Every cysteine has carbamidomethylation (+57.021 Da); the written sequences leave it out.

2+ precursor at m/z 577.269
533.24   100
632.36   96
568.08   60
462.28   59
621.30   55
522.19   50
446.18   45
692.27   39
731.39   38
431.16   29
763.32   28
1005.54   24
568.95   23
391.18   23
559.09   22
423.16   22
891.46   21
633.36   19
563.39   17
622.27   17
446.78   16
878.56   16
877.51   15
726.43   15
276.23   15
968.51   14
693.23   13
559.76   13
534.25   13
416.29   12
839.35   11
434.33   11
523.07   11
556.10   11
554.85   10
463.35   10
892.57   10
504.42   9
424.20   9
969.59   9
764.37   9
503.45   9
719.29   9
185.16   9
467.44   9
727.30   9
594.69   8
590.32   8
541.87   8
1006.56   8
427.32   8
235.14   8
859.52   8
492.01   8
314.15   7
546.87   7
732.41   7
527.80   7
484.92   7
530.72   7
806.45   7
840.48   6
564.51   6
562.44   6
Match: DFCVVAADTR (99%)
Modified residues: only the fixed ones | Bonds covered: 7 of 9 | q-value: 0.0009 | Source protein: Proteasome subunit beta (ACA1_057790, L8GX50) | Observed mass: 1152.523 Da
Fragment assignments: 235.14 (a2); 276.23 (y2); 391.18 (y3); 423.16 (b3); 446.18 (y8²⁺); 462.28 (y4); 463.35 (y4 iso1); 522.19 (b4); 523.07 (b4 iso1); 533.24 (y5); 534.25 (y5 iso1); 568.08 (precursor-H2O²⁺); 621.30 (b5); 622.27 (b5 iso1); 632.36 (y6); 633.36 (y6 iso1); 692.27 (b6); 693.23 (b6 iso1); 731.39 (y7); 732.41 (y7 iso1); 763.32 (b7); 764.37 (b7 iso1); 891.46 (y8); 892.57 (y8 iso1)

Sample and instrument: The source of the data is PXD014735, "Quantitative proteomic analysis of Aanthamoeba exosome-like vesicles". Source species: Acanthamoeba castellanii. Digestion protease: trypsin. Instrument: LTQ Orbitrap (fragmentation by CID). MS2 resolution: low (0.5 m/z tolerance).